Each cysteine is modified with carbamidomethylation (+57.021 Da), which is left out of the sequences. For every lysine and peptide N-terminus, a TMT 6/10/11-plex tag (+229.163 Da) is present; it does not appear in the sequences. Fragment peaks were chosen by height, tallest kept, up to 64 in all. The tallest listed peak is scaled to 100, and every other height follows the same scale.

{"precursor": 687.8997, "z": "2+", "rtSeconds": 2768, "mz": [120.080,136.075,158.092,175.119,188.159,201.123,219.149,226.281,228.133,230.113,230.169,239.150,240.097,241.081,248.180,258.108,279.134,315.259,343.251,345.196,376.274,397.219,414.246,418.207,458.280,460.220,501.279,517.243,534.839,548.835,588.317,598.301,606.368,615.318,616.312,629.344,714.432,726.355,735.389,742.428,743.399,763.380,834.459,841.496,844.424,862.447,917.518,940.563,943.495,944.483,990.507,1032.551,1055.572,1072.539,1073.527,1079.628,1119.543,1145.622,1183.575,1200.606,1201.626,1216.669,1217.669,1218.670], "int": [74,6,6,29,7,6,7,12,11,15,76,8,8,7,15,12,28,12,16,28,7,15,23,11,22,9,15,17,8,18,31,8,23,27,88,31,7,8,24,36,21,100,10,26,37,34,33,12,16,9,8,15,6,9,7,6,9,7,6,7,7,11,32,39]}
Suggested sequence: IDGNLVVRPY (almost certain)
Formula: C60[13C]4H104N15[15N]O17
Monoisotopic mass: 1373.7870 Da
Mass error: -1.6 ppm
Protein's organism: Homo sapiens
Explained peaks: 136.075 = Imm-Y; 230.169 = tag ion; 279.134 = y2; 315.259 = a1; 343.251 = b1; 418.207 = y3-NH3; 458.280 = b2; 548.835 = b8²⁺; 629.344 = b4; 714.432 = a5; 742.428 = b5; 841.496 = b6; 917.518 = y8; 940.563 = b7; 1032.551 = y9

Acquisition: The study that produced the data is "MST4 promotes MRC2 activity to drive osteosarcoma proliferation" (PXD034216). The specimen is from Homo sapiens. Digest: trypsin. MS/MS on Orbitrap Fusion, fragmentation by HCD.